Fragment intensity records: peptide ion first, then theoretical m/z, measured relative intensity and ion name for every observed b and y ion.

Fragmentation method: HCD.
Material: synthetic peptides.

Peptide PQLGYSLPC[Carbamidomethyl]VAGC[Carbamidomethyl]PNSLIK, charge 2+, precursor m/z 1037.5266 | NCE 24
	147.113 5.5 "y(1)"
	226.119 39.4 "b(2)"
	260.197 5.0 "y(2)"
	339.203 24.7 "b(3)"
	396.224 9.5 "b(4)"
	460.313 3.0 "y(4)"
	559.287 21.6 "b(5)"
	646.320 15.4 "b(6)"
	658.328 4.6 "y(12) 2+"
	671.409 19.3 "y(6)"
	759.404 43.1 "b(7)"
	831.439 3.2 "y(7)"
	888.461 18.0 "y(8)"
	924.971 4.4 "y(17) 2+"
	959.498 20.7 "y(9)"
	1016.487 6.1 "b(9)"
	1115.555 5.5 "b(10)"
	1186.593 8.5 "b(11)"
	1218.597 4.2 "y(11)"
	1315.650 100.0 "y(12)"
	1403.645 5.1 "b(13)"
	1428.734 10.5 "y(13)"
	1515.766 12.5 "y(14)"
	1735.851 5.9 "y(16)"

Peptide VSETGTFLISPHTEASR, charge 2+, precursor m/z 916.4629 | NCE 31
	175.119 6.6 "y(1)"
	187.108 3.2 "b(2)"
	333.188 3.7 "y(3)"
	462.231 7.9 "y(4)"
	563.278 6.2 "y(5)"
	629.333 4.0 "y(11) 2+"
	700.337 4.2 "y(6)"
	708.367 6.8 "y(13) 2+"
	722.336 3.6 "b(7)"
	758.891 4.2 "y(14) 2+"
	797.390 57.1 "y(7)"
	835.420 6.7 "b(8)"
	884.422 100.0 "y(8)"
	997.506 67.5 "y(9)"
	1110.590 40.8 "y(10)"
	1257.659 31.0 "y(11)"
	1358.706 6.9 "y(12)"
	1415.728 10.4 "y(13)"

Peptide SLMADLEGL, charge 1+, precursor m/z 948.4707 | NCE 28
	201.123 62.1 "b(2)"
	318.166 20.4 "y(3)"
	332.164 69.0 "b(3)"
	403.201 30.0 "b(4)"
	518.228 100.0 "b(5)"
	631.312 58.5 "b(6)"
	760.355 40.5 "b(7)"

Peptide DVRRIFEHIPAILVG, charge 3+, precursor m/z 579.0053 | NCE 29
	175.108 14.7 "y(2)"
	288.192 1.8 "y(3)"
	527.283 2.3 "b(8) 2+"
	583.825 12.8 "b(9) 2+"
	632.352 0.9 "b(10) 2+"
	667.870 39.8 "b(11) 2+"
	724.412 100.0 "b(12) 2+"
	780.954 88.9 "b(13) 2+"
	916.500 0.6 "b(7)"
	1166.643 0.7 "b(9)"

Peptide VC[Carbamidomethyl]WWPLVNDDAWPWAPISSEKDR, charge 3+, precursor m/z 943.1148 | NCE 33
	175.119 11.8 "y(1)"
	260.106 86.2 "b(2)"
	290.146 3.0 "y(2)"
	418.241 4.1 "y(3)"
	446.186 38.4 "b(3)"
	466.246 16.1 "y(8) 2+"
	501.764 3.5 "y(9) 2+"
	632.265 4.6 "b(4)"
	634.315 5.1 "y(5)"
	643.330 16.3 "y(11) 2+"
	721.348 9.3 "y(6)"
	834.432 3.3 "y(7)"
	931.484 73.5 "y(8)"
	993.471 4.5 "y(17) 2+"
	1002.521 24.2 "y(9)"
	1098.540 25.3 "y(19) 2+"
	1188.601 12.0 "y(10)"
	1191.579 6.2 "y(20) 2+"
	1285.654 100.0 "y(11)"
	1471.733 8.3 "y(12)"
	1542.770 3.3 "y(13)"

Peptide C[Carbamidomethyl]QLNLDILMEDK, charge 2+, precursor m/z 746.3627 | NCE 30
	147.113 10.2 "y(1)"
	262.140 21.6 "y(2)"
	289.096 100.0 "b(2)"
	391.182 17.7 "y(3)"
	402.181 25.9 "b(3)"
	516.224 8.5 "b(4)"
	522.223 42.5 "y(4)"
	629.308 3.4 "b(5)"
	635.307 37.8 "y(5)"
	744.334 4.2 "b(6)"
	748.391 23.1 "y(6)"
	857.419 3.0 "b(7)"
	863.418 39.6 "y(7)"
	976.502 31.7 "y(8)"
	1090.545 63.3 "y(9)"
	1203.629 71.9 "y(10)"

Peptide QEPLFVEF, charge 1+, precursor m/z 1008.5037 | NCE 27
	258.108 19.5 "b(2)"
	295.129 6.7 "y(2)"
	355.161 11.1 "b(3)"
	394.197 3.1 "y(3)"
	468.245 16.7 "b(4)"
	541.266 7.4 "y(4)"
	615.314 41.3 "b(5)"
	714.382 44.5 "b(6)"
	751.403 100.0 "y(6)"
	843.425 14.8 "b(7)"
	880.445 1.5 "y(7)"